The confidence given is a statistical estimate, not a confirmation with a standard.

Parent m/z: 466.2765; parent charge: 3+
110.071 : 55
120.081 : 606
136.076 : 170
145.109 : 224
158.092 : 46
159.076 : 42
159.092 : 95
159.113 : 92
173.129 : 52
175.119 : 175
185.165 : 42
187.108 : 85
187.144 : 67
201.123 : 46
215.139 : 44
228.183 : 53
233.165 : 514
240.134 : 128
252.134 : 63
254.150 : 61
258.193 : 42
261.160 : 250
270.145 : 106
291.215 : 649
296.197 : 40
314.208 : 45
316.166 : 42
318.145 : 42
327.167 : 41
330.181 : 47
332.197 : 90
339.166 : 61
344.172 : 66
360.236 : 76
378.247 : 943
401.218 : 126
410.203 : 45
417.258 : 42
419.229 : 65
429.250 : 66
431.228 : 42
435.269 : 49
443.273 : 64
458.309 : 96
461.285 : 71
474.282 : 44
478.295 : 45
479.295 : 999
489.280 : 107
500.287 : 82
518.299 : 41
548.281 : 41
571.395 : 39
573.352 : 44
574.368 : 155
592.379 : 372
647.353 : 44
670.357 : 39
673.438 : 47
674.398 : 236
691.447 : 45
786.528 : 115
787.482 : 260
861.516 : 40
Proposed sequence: FLASVSTVLTSK(itraq4)
P(correct): 0.50
Other contenders: FIASVSTVLTSK(itraq4) (confidence 0.50)
Marked peaks for the first candidate:
120.081 → immonium F
145.109 → intact tag
159.076 → int. AS
159.113 → int. SV-CO
173.129 → int. TV-CO
187.108 → int. SV
187.144 → int. LT-CO
201.123 → int. TV
215.139 → int. LT
233.165 → a2
261.160 → b2
291.215 → y1
296.197 → int. TVL-H2O
314.208 → int. TVL
332.197 → b3
360.236 → y2-H2O
378.247 → y2
401.218 → b4-H2O
417.258 → y11 3+
419.229 → b4
461.285 → y3-H2O
479.295 → y3
500.287 → b5-H2O
518.299 → b5
574.368 → y4-H2O
592.379 → y4
673.438 → y5-H2O
691.447 → y5
861.516 → y7-H2O

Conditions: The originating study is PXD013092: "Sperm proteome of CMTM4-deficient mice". Sample origin: Mus musculus. Experimental condition: material: sperm; itraq mix: Cmtm4 knockout and wild type. For digestion, trypsin was used. The data come from Q Exactive.